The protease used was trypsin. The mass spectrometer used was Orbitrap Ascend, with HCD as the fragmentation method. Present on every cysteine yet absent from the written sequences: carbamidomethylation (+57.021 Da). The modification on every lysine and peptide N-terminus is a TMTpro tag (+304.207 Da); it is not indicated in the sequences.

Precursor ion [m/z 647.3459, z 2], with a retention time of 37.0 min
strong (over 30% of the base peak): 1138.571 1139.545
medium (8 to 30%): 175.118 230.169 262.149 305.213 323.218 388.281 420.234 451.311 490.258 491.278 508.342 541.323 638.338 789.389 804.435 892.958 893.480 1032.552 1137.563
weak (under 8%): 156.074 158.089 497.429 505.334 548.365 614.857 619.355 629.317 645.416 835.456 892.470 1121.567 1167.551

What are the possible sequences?
SLPSDVESR
Probability correct: 95%

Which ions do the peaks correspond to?
175.118 y1; 262.149 y2; 305.213 whole tag; 490.258 y4; 505.334 b2; 638.338 precursor-H2O 2+; 789.389 y7; 804.435 b5; 1032.552 b7